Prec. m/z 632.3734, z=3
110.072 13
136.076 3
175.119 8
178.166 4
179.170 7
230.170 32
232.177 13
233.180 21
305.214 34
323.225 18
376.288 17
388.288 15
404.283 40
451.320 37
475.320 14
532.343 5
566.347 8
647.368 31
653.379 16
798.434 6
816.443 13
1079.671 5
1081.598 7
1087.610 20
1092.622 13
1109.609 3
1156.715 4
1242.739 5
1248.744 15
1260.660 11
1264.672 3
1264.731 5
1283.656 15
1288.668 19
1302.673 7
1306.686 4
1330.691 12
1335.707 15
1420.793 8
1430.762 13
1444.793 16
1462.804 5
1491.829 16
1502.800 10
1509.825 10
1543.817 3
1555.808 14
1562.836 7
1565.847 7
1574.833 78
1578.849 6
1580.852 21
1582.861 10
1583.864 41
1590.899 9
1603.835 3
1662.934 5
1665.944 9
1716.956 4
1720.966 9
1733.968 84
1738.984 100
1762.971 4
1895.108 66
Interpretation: (tmtpro)-VAGDK(tmtpro)YSDK(tmtpro)
Reliability: 0.99
Modified residues: a TMTpro tag on the N-terminus, a TMTpro tag on K5 and a TMTpro tag on K9; Calculated mass: 1894.0982 Da; Protein: Glycogen debranching enzyme (AGL, A0A9F2NVA4); Taxon: Python bivittatus; Order not shown by the fragments: none
Annotation: imm. Y at 136.076 | whole tag at 305.214 | a_1+ at 376.288 | b_1+ at 404.283 | y_1+ at 451.320 | b_2+ at 475.320 | b_3+ at 532.343 | y_2+ at 566.347 | b_4+ at 647.368 | y_3+ at 653.379 | y_4-H2O+ at 798.434 | y_4+ at 816.443 | b_5+ at 1079.671 | b_6+ at 1242.739 | y_5+ at 1248.744 | y_7+ at 1420.793 | b_8+ at 1444.793 | y_8+ at 1491.829 | precursor+ at 1895.108

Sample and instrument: In terms of species, the sample is from Python bivittatus. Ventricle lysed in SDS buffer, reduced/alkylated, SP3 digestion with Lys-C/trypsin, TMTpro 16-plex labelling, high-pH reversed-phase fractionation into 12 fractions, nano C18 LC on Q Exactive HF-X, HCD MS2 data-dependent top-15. Sample details: material: heart ventricle tissue; mixed: pooled feeding timepoints (TMT multiplex). Digestion enzyme: trypsin. Spectra were acquired on Q Exactive HF-X. Where isotope peaks gave a fragment's charge, it was converted to its singly charged m/z.